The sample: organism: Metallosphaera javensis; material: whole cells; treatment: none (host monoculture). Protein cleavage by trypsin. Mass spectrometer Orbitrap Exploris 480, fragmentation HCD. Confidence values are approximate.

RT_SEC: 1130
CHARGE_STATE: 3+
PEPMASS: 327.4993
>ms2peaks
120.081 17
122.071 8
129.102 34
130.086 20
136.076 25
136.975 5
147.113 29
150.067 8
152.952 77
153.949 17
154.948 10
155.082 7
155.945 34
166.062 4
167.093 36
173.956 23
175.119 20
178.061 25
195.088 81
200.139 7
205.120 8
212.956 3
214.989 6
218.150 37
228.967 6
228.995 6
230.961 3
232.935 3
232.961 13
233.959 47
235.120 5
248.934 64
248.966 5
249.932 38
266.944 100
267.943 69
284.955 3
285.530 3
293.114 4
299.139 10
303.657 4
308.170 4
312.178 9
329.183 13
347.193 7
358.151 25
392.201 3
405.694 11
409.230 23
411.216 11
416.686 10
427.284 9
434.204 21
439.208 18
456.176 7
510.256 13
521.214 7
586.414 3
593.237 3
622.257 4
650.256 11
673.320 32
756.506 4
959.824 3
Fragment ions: 147.113 = y1, 218.150 = y2, 347.193 = y3, 510.256 = y4, 673.320 = y5, 405.694 = y6^2, 434.204 = y7^2, 308.170 = b3, 129.102 = y1-18, 130.086 = y1-17, 200.139 = y2-18, 329.183 = y3-18, 136.076 = imm. Y
Match: IGHYYEAK
Conf.: 0.99
Formula: C46H65N11O13; Matched intensity: 22%; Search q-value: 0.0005